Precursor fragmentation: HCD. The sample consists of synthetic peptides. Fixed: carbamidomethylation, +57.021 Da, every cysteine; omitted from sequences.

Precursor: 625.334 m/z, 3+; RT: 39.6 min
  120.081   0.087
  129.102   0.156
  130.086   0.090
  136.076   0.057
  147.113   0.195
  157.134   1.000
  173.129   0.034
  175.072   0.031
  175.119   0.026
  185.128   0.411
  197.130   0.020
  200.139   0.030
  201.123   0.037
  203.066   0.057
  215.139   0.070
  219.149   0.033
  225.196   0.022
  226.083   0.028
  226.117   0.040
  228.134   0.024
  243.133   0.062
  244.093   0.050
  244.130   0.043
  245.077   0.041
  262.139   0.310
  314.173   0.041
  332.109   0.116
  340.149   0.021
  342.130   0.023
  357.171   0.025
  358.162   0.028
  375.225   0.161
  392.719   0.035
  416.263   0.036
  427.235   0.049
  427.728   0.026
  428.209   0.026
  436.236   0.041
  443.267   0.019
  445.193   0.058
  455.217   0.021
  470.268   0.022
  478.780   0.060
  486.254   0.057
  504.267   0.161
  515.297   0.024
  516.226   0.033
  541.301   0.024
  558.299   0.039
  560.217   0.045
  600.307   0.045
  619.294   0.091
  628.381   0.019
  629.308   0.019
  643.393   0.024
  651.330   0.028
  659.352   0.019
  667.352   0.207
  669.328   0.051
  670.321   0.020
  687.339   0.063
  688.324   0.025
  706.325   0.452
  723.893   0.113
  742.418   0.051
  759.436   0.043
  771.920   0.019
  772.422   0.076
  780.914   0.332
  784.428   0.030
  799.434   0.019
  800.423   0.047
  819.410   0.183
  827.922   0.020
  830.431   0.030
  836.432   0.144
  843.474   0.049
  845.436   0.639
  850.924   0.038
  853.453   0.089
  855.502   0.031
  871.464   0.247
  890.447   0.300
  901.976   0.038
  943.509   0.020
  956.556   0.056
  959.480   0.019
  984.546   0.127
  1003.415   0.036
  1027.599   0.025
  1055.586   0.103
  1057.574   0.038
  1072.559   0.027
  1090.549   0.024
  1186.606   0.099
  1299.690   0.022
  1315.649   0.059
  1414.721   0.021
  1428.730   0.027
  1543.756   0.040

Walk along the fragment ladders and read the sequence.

The precursor has m/z 625.334 and charge 3+, which gives a neutral mass of 1872.980 Da.

Stepping through the y ions from the C-terminus, beginning from water plus a proton (19.018):
y1 147.113: +128.095 = K
y2 262.139: +115.026 = D
y3 375.225: +113.086 = L/I
y4 504.267: +129.042 = E
y5 619.294: +115.027 = D
y6 706.325: +87.031 = S
y7 819.410: +113.085 = L/I
y8 890.447: +71.037 = A
Going from the last y ion to the whole peptide (MH+): 983.54 = a gap that this step does not resolve

From the N-terminus, the b series, with one proton (1.007) as its origin:
b2 185.128: +184.121 = a gap (could be A + L/I, in either order)
b3 314.173: +129.045 = E
b4 428.209: +114.036 = N
b5 541.301: +113.092 = L/I
b7 784.428: +243.127 = a gap (could be D + K, or R + S, in either order)
b8 871.464: +87.036 = S
b9 984.546: +113.082 = L/I
b10 1055.586: +71.040 = A

These steps get as far as [gap 184.121]ENL[gap 243.127]SLALSDELDK, leaving the gaps open. L = Leu or Ile.

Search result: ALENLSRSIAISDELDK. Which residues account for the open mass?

- AL: calculated 184.121, observed 184.121
- SR: calculated 243.133, observed 243.127
Its calculated mass is 1872.979 Da, and the precursor gives 1872.980.

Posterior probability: 0.99
Peak labels: a2 157.134, y15^2 845.436, y6 706.325, b2 185.128, y14^2 780.914, y2 262.139, y8 890.447, b8 871.464, y12^2 667.352, y1 147.113, y7 819.410, y4 504.267, y3 375.225, y1-H2O 129.102, y15-H2O^2 836.432, b9 984.546, SDE internal 332.109, y13^2 723.893, b10 1055.586, y5 619.294, y1-NH3 130.086, b8-H2O 853.453, LE-CO internal 215.139, LE internal 243.133, ISDE internal 445.193, y4-H2O 486.254, SD internal 203.066, a9 956.556, EN internal 244.093, b8-H2O^2 427.235, a8 843.474, y2-H2O 244.130, b3 314.173, b8^2 436.236, DE internal 245.077, y16^2 901.976, LS internal 201.123, b7^2 392.719, LS-CO internal 173.129, SD-CO internal 175.072, b7 784.428, NL-CO internal 200.139, DEL internal 358.162, EN-H2O internal 226.083, y10-H2O 1072.559, b4 428.209, NL internal 228.134, b5 541.301, DEL-H2O internal 340.149